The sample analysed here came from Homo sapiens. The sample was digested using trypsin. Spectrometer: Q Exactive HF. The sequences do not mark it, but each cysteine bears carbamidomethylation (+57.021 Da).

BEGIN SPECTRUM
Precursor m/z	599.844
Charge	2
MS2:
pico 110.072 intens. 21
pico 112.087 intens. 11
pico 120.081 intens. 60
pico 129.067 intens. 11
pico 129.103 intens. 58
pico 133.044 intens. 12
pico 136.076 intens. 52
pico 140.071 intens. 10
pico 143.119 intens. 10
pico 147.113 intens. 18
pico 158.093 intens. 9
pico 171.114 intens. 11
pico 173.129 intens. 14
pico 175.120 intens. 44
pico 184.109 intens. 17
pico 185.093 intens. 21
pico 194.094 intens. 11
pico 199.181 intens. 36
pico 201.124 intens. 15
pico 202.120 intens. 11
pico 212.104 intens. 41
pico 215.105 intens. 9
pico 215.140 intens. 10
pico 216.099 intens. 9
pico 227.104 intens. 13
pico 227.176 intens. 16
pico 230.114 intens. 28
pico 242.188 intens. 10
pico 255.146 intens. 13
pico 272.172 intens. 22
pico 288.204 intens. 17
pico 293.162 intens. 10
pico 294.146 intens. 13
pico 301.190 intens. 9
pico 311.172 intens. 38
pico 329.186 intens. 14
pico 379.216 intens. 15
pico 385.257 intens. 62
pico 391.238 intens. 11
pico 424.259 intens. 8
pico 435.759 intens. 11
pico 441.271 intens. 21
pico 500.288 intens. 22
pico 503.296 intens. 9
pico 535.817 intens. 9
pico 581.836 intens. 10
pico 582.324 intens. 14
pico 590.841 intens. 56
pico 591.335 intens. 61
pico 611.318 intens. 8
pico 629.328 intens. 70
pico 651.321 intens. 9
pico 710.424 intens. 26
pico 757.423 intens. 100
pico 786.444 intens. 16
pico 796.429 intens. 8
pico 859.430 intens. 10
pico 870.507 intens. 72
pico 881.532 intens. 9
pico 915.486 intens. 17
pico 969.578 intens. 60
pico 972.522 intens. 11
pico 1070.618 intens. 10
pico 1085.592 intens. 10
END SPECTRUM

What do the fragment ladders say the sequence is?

Precursor at m/z 599.844 and 2+, hence neutral mass 1197.673 Da.

y fragments, read from the C-terminus, starting with one water and one proton (19.018):
y1 175.120: +156.102 = R
y2 272.172: +97.052 = P
y3 385.257: +113.085 = L/I
y4 500.288: +115.031 = D
y5 629.328: +129.040 = E
y6 757.423: +128.095 = K
y7 870.507: +113.084 = L/I
y8 969.578: +99.071 = V
y9 1070.618: +101.040 = T
The gap from the last y ion to the whole peptide (MH+) is 128.06, which corresponds to Q

b ladder, starting at 1.007 for a proton, read from the N-terminus:
b2 230.114: +229.107 = a gap that may be Q + T (this step gives no order)
b3 329.186: +99.072 = V

The peptide that matches is QTVIKEDLPR, with a calculated mass of 1197.672 Da. Note that the steps do not separate L from I.

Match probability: 99%
Peak annotations: 175.120 y1+, 272.172 y2+, 385.257 y3+, 500.288 y4+, 629.328 y5+, 757.423 y6+, 379.216 y6++, 870.507 y7+, 435.759 y7++, 969.578 y8+, 1070.618 y9+, 535.817 y9++, 230.114 b2+, 329.186 b3+, 158.093 y1-NH3+, 255.146 y2-NH3+, 611.318 y5-H2O+, 212.104 b2-H2O+, 311.172 b3-H2O+, 424.259 b4-H2O+, 796.429 b7-H2O+, 202.120 a2+, 301.190 a3+, 590.841 precursor-H2O++, 591.335 precursor-NH3++, 173.129 internal TV-CO, 201.124 internal TV, 242.188 internal IK, 112.087 imm. R-NH3